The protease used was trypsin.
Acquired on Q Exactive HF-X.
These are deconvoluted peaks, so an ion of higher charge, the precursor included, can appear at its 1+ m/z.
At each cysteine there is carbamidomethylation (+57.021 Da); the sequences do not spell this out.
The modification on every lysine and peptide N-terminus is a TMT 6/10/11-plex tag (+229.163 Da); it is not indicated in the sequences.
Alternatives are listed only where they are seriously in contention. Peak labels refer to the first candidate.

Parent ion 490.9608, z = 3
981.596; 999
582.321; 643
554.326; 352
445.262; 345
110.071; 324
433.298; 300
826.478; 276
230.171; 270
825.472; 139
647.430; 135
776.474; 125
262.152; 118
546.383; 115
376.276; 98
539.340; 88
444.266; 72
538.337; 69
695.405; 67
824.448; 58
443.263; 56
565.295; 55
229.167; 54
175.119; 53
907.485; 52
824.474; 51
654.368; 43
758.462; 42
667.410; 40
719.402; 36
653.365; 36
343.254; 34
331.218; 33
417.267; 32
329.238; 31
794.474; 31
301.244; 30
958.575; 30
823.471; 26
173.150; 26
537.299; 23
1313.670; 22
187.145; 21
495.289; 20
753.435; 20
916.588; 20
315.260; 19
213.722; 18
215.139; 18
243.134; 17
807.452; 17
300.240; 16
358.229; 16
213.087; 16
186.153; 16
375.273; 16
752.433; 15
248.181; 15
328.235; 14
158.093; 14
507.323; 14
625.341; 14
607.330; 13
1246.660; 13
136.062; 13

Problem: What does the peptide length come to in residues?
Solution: The peptide is 9 residues long.

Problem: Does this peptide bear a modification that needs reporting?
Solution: Nope.

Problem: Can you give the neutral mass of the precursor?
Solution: 1469.861 Da, which is the difference m/z − 1.00728 multiplied by 3.

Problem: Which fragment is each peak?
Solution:
y1+ +K: 376.28
y2+ +G: 433.30
y3+ +L: 546.38
y4+ +T: 647.43
y5+ +E: 776.47
b1+ +T: 331.22
b2+ +N: 445.26
b3+ +H: 582.32
b4+ +I: 695.41
b5+ +E: 824.45
y5-H2O+: 758.46
b3-NH3+: 565.30
b6-H2O+: 907.49
a2+: 417.27
a3+: 554.33
a4+: 667.41
int. TL-CO: 187.15
int. TL: 215.14
int. IE: 243.13
imm(H): 110.07
whole tag: 230.17

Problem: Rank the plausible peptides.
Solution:
1) TNHIETLGK | almost certain, 99%

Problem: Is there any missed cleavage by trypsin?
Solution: Missed cleavages: none.

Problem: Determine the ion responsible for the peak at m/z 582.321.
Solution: m/z 582.321 is due to b3+, that is, the first 3 residues (TNH), charge 1+.